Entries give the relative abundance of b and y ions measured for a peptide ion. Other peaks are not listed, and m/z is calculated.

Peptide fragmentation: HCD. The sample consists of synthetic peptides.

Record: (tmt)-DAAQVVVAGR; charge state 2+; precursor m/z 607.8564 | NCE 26
175.119 60 y1
232.140 8 y2
303.178 20 y3
345.197 100 b1
402.246 19 y4
416.234 41 b2
487.271 36 b3
501.314 22 y5
615.330 58 b4
714.398 88 b5
728.441 30 y7
799.478 41 y8
813.467 87 b6
870.516 85 y9
912.535 68 b7
983.572 34 b8
1040.594 41 b9

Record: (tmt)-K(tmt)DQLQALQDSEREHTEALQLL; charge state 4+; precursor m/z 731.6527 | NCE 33
132.102 12 y1
245.186 23 y2
351.731 19 b2 2+
536.332 12 b5 2+
571.850 12 b6 2+
628.392 12 b7 2+
667.365 15 b13 3+
692.422 4 b8 2+
713.052 19 b14 3+
746.734 8 b15 3+
749.935 15 b9 2+
789.748 54 b16 3+
813.427 100 b17 3+
851.122 38 b18 3+
893.808 23 b19 3+

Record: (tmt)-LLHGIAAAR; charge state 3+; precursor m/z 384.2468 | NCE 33
175.119 23 y1
246.156 3 y2
297.202 44 b3 2+
317.193 10 y3
325.713 28 b4 2+
343.254 59 b1
348.201 6 y7 2+
382.255 3 b5 2+
388.230 50 y4
417.774 3 b6 2+
456.338 100 b2
501.314 16 y5
558.336 49 y6
593.397 4 b3
650.419 8 b4
695.395 3 y7

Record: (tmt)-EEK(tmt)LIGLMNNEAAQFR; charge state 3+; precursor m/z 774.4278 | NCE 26
175.119 16 y1
359.213 9 b1
423.260 7 b3 2+
479.802 28 b4 2+
488.255 6 b2
521.283 5 y4
536.344 100 b5 2+
564.855 19 b6 2+
592.320 23 y5
621.397 44 b7 2+
686.917 42 b8 2+
721.363 7 y6
743.939 19 b9 2+
800.960 13 b10 2+
835.406 8 y7
865.482 32 b11 2+
901.000 10 b12 2+
917.514 8 y14 2+
936.519 8 b13 2+
949.449 15 y8
1000.548 10 b14 2+
1074.082 8 b15 2+
1080.489 13 y9
1250.595 17 y11
1363.679 6 y12

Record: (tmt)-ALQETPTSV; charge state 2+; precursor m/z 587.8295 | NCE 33
118.086 4 y1
205.118 23 y2
301.207 6 b1
306.166 4 y3
403.219 36 y4
414.291 9 b2
504.266 2 y5
542.350 15 b3
671.393 43 b4
772.440 100 b5
970.541 11 b7
1057.573 1 b8

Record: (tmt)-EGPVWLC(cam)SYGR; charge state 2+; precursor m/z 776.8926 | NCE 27
175.119 30 y1
232.140 12 y2
359.213 100 b1
378.179 12 y6 2+
395.204 10 y3
416.234 49 b2
482.236 6 y4
612.355 45 b4
642.266 17 y5
798.435 38 b5
911.519 21 b6
941.430 24 y7
1071.549 14 b7
1137.551 22 y9
1158.582 9 b8
1194.572 53 y10
1378.666 11 b10

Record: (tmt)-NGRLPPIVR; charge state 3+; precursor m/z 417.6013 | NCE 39
175.119 74 y1
242.666 6 y4 2+
274.187 8 y2
279.172 100 b3 2+
291.192 18 y5 2+
335.714 47 b4 2+
344.213 15 b1
384.240 16 b5 2+
387.271 8 y3
401.235 21 b2
425.785 1 y7 2+
432.766 38 b6 2+
454.295 3 y8 2+
484.324 62 y4
489.308 27 b7 2+
538.843 9 b8 2+
557.336 4 b3
581.377 70 y5
694.461 13 y6
864.525 1 b6
977.609 2 b7

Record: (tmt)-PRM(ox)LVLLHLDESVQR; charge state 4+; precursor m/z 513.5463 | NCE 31
175.119 15 y1
242.166 4 b2 2+
303.178 6 y2
402.246 8 y3
402.585 31 b8 3+
421.760 7 b5 2+
423.719 5 y7 2+
440.279 5 b9 3+
478.302 36 b6 2+
478.622 35 b10 3+
489.278 25 y4
521.636 11 b11 3+
534.844 100 b7 2+
548.791 2 y9 2+
550.646 7 b12 3+
603.373 24 b8 2+
605.333 2 y10 2+
618.321 34 y5
626.355 1 b14 3+
654.867 3 y11 2+
717.429 1 b10 2+
733.348 64 y6
825.466 1 b12 2+
846.432 23 y7
955.596 4 b6
983.490 2 y8
1068.680 6 b7

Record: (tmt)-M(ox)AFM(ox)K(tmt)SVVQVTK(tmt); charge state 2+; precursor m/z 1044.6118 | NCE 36
376.276 100 y1
377.206 15 b1
448.243 12 b2
477.323 94 y2
576.392 42 y3
595.311 10 b3
673.942 9 y8 2+
704.450 62 y4
756.920 8 b9 2+
803.519 51 y5
856.513 9 y11 2+
902.587 42 y6
989.619 48 y7
1346.877 20 y8

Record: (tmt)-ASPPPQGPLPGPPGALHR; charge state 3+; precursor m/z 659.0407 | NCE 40
175.119 22 y1
301.207 15 b1
312.178 5 y2
325.690 19 y6 2+
374.217 30 y7 2+
388.239 84 b2
425.262 3 y3
451.254 5 y9 2+
485.292 15 b3
496.299 2 y4
553.320 12 y5
582.345 4 b4
650.373 45 y6
747.426 18 y7
804.448 28 y8
807.456 15 b6
864.478 34 b7
901.500 100 y9
1014.584 6 y10
1074.615 3 b9
1111.637 7 y11
1168.659 9 y12
1393.770 2 y14

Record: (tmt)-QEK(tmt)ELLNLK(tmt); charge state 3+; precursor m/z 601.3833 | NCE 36
358.229 18 b1
376.276 43 y1
422.768 12 b3 2+
487.290 100 b4 2+
489.360 23 y2
543.832 80 b5 2+
600.374 84 b6 2+
603.403 69 y3
657.395 71 b7 2+
658.439 31 y7 2+
713.937 32 b8 2+
716.487 39 y4
722.961 54 y8 2+
829.571 27 y5
958.613 11 y6
973.572 10 b4
1086.656 9 b5
1199.740 4 b6

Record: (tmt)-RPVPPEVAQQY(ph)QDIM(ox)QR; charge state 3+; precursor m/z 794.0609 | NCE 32
175.119 29 y1
291.700 18 b3 2+
303.178 17 y2
340.226 20 b4 2+
386.271 24 b1
388.753 11 b5 2+
450.213 32 y3
453.274 84 b6 2+
502.808 91 b7 2+
538.327 87 b8 2+
563.297 39 y4
582.393 46 b3
589.239 9 y8 2+
602.356 100 b9 2+
653.268 8 y9 2+
666.385 68 b10 2+
678.324 22 y5
787.900 21 b11 2+
806.383 25 y6
851.929 12 b12 2+
899.895 36 y14 2+
905.541 38 b6
909.443 47 b13 2+
965.985 10 b14 2+
1004.609 22 b7
1049.412 31 y7
1075.646 37 b8
1177.471 12 y8
1203.705 15 b9
1376.566 11 y10
1475.635 6 y11

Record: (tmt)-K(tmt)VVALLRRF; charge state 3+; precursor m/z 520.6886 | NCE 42
166.086 24 y1
239.648 2 y3 2+
294.218 73 b1 2+
322.187 31 y2
343.752 61 b2 2+
393.286 63 b3 2+
428.805 100 b4 2+
485.347 84 b5 2+
487.319 4 y8 2+
541.889 39 b6 2+
587.428 14 b1
619.939 49 b7 2+
704.457 6 y5
775.494 6 y6
785.565 8 b3
856.602 10 b4
874.562 6 y7
969.686 10 b5
973.631 6 y8

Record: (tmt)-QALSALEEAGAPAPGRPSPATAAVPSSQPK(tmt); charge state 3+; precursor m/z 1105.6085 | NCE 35
358.229 41 b1
376.276 10 y1
429.266 39 b2
436.756 1 y6 2+
473.328 100 y2
542.350 30 b3
601.387 8 y3
629.382 24 b4
688.419 7 y4
700.419 27 b5
775.451 3 y5
813.503 21 b6
861.989 1 y15 2+
872.504 63 y6
874.978 9 b16 2+
890.499 1 y16 2+
939.026 8 y17 2+
942.546 20 b7
967.021 2 b18 2+
971.572 7 y7
974.544 1 y18 2+
1023.071 14 y19 2+
1042.609 5 y8
1051.066 2 b20 2+
1058.589 3 y20 2+
1071.588 18 b8
1087.100 6 y21 2+
1101.589 3 b21 2+
1113.646 3 y9
1122.619 9 y22 2+
1137.108 7 b22 2+
1142.625 11 b9
1172.627 20 b23 2+
1187.140 6 y23 2+
1199.647 16 b10
1214.694 2 y10
1222.161 20 b24 2+
1251.661 5 y24 2+
1270.684 24 b11
1308.203 5 y25 2+
1314.203 1 b26 2+
1343.722 5 y26 2+
1357.719 3 b27 2+
1367.737 1 b12
1382.784 3 y12
1387.238 9 y27 2+
1438.774 6 b13
1479.298 6 y29 2+
1566.869 5 y14
1748.949 1 b16
1877.044 2 y17